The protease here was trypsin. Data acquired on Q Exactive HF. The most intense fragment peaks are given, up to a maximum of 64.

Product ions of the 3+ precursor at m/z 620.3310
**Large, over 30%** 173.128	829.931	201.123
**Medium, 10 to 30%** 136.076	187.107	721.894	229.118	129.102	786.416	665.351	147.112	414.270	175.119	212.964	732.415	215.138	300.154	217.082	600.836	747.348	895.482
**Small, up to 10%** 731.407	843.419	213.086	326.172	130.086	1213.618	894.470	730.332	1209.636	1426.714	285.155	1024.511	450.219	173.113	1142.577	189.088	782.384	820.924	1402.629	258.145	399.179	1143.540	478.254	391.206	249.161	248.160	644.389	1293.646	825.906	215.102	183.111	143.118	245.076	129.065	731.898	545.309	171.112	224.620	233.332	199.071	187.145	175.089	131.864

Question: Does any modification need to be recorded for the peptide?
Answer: The answer is no.

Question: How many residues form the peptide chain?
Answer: It contains 17 residues.

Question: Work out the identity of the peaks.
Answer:
a2 173.128
y15(2+) 829.931
b2 201.123
y13(2+) 721.894
y1-18 129.102
y14(2+) 786.416
y12(2+) 665.351
y1 147.112
SE internal 217.082
y11(2+) 600.836
y7 747.348
y1-17 130.086
y7-17 730.332
y4 450.219
SE-28 internal 189.088
y15-18(2+) 820.924
y2-18 258.145
b2-18 183.111
SE-18 internal 199.071

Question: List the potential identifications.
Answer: SLSELEALRLPAESSEK
ID confidence: 99%

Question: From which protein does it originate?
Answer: Oxysterol-binding protein (OSBP, E1BPW1), residues 240 to 256.

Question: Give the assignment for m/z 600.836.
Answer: The peak at m/z 600.836 is the ion y11(2+), which here means the last 11 residues (ALRLPAESSEK), charge 2+.

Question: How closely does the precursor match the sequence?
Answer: theoretical_mz=620.3301; error=+1.5 ppm.